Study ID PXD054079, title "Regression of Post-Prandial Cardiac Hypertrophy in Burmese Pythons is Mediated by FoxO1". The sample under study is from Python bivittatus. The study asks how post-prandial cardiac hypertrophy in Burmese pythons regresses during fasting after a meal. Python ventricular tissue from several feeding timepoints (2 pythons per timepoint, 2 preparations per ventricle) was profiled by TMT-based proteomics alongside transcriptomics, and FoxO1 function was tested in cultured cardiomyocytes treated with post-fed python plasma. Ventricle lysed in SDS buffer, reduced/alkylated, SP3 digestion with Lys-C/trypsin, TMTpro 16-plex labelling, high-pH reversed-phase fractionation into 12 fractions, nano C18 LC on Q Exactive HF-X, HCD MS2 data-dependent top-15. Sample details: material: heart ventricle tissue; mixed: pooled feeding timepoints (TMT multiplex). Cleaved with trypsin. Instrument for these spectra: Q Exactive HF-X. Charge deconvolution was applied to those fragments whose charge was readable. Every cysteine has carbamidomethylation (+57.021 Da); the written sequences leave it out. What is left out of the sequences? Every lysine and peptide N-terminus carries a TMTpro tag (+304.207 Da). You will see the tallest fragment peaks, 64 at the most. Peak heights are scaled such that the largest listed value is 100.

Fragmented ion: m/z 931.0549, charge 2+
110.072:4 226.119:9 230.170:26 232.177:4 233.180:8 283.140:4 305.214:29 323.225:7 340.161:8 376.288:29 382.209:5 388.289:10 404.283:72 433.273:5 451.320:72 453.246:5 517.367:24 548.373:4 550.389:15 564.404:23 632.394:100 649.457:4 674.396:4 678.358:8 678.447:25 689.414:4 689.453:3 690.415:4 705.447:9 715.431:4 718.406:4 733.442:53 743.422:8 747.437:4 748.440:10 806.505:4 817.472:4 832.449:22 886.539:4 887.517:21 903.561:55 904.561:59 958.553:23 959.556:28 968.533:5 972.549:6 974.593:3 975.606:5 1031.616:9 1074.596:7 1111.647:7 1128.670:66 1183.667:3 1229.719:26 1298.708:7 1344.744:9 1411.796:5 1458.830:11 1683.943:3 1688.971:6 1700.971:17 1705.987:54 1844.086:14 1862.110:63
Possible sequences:
- VLDTPGAPQNLK [99%]
Mods: only the fixed ones | Elemental formula: C71[13C]14H143N17[15N]4O24 | Theoretical neutral mass: 1860.0966 Da | Cleavages seen: 11 of 11 | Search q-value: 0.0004 | Protein: Titin (TTN, A0A9F5I8Y1) | Location: 21242-21253 | Organism: Python bivittatus | Stretches of unproven order: none
Peak identities: 451.320 y1, 564.404 y2, 678.447 y3, 806.505 y4, 903.561 y5, 974.593 y6, 1031.616 y7, 1128.670 y8, 1229.719 y9, 1344.744 y10, 404.283 b1, 517.367 b2, 632.394 b3, 733.442 b4, 887.517 b6, 958.553 b7, 1183.667 b9, 886.539 y5-17, 1111.647 y8-17, 715.431 b4-18, 376.288 a1, 705.447 a4, 226.119 int PQ, 340.161 int PQN, 453.246 int PQNL, 305.214 cleaved tag, 904.561 y5 M+1